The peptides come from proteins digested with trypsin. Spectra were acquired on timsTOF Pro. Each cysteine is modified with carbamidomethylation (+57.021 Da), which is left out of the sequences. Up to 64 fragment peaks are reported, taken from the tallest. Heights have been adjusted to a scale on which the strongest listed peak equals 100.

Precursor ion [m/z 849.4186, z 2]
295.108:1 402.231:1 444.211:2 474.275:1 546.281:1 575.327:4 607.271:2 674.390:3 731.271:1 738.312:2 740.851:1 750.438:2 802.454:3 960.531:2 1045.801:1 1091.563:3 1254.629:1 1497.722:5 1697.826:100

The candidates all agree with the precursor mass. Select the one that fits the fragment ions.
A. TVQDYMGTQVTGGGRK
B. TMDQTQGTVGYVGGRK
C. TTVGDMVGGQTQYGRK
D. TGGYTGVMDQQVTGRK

A, sequence TVQDYMGTQVTGGGRK.

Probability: 0.99
Labelled peaks:
m/z 444.211: b4
m/z 474.275: y5
m/z 546.281: y11++
m/z 575.327: y6
m/z 607.271: b5
m/z 674.390: y7
m/z 738.312: b6
m/z 740.851: y14-NH3++
m/z 802.454: y8
m/z 960.531: y10
m/z 1091.563: y11
m/z 1254.629: y12
m/z 1497.722: y14
m/z 1697.826: parent